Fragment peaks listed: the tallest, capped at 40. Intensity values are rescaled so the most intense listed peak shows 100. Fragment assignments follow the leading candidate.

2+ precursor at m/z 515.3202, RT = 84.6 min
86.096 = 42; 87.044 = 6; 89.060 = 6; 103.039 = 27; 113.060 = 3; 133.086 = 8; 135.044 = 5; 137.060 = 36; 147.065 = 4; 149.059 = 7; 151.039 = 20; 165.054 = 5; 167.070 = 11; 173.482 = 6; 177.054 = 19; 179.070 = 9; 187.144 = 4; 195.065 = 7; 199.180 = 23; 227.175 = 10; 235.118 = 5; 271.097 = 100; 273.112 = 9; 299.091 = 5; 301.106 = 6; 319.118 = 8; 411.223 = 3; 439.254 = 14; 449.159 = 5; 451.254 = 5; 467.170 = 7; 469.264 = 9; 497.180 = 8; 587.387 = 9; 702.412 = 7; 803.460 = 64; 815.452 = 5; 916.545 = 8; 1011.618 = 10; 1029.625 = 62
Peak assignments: imm. L/I 86.096; a2 199.180; b2 227.175; y5 587.387; y6 702.412; y7 803.460; y8 916.545; prec 1029.625
Best candidate: IITDLLRSV
Certainty: secure
Alternatives: none
Mods: none | Formula: C46H84N12O14 | Precursor mass error: +2.8 ppm | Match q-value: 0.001 | Protein: Far upstream element-binding protein 1 (FUBP1, Q96AE4) | Protein positions: 338-346 | Organism: Homo sapiens | Order not shown by the fragments: L5-V9

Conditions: In terms of species, the sample is from Homo sapiens. Recorded for this sample: run type: fraction series; strain: SK-N-MC expressing HLA-A*02:01; material: cells; health: Ewing sarcoma; treatment: untreated; extract: HLA class I peptides (bb7.2 immunoprecipitation); fraction: 10. Undigested sample; no protease applied. Measurements were performed with Orbitrap Fusion as the instrument.